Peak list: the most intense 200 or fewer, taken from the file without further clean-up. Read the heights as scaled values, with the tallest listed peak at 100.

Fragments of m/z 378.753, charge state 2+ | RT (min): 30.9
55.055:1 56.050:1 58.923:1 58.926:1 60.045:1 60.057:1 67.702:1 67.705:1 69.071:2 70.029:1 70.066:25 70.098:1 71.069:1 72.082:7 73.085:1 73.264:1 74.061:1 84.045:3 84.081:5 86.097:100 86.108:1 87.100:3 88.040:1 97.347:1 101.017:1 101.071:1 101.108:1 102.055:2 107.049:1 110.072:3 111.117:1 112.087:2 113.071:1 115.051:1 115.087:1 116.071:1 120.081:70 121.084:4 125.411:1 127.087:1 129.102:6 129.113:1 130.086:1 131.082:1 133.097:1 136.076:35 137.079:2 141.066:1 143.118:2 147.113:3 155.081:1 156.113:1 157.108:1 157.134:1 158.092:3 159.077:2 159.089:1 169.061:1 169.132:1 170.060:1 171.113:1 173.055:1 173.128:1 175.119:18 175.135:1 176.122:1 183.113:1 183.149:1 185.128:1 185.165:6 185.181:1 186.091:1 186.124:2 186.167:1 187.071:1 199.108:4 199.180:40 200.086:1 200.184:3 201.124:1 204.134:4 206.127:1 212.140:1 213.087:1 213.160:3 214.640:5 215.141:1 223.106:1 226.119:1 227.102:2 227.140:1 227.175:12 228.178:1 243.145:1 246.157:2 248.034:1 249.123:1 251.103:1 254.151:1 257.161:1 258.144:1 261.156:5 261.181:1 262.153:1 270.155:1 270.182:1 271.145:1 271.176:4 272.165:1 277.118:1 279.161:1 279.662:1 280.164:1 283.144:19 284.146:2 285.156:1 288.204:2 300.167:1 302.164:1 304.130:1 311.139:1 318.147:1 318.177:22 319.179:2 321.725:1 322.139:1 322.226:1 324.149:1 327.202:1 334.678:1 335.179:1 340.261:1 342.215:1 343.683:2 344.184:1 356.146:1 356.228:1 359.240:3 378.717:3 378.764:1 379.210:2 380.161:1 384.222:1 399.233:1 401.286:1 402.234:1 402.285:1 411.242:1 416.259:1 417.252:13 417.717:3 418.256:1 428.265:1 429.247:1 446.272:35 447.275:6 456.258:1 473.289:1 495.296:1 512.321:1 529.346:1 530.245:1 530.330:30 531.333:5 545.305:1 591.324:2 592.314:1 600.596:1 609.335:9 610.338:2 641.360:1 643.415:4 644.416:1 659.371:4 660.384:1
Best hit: IIIVGGGK
How sure: confident
Modifications: none
Chemical formula: C35H65N9O9
Theoretical neutral mass: 755.4905 Da
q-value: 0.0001
Measured neutral mass: 755.491 Da
Order not shown by the fragments: none
Matched peaks: 72.08 is Imm-V, 73.09 is Imm-V 13C, 84.08 is Imm-K-NH3, 86.10 is Imm-L/I, 87.10 is Imm-L/I 13C, 101.11 is Imm-K, 115.05 is int. GG, 129.10 is y1-H2O+, 130.09 is y1-NH3+, 147.11 is y1+, 185.17 is int. IV-CO, 186.12 is y2-H2O+, 199.18 is a2+, 200.18 is a2+ 13C, 204.13 is y2+, 213.16 is int. IV, 227.18 is b2+, 228.18 is b2+ 13C, 243.15 is y3-H2O+, 261.16 is y3+, 270.18 is int. IVG, 300.17 is y4-H2O+, 318.18 is y4+, 319.18 is y4+ 13C, 327.20 is int. IVGG, 340.26 is b3+, 530.33 is y6+, 531.33 is y6+ 13C, 643.42 is y7+, 644.42 is y7+ 13C

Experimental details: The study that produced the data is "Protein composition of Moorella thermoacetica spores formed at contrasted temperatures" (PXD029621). The sample was obtained from Moorella thermoacetica ATCC 39073. The sample: strain: ATCC 39073; material: spores; treatment: sporulation at 55 °C; medium: meat liver agar; extract: total spore protein extract. Proteins were cut into peptides with trypsin. How were the spectra acquired? On Exactive Plus, using HCD.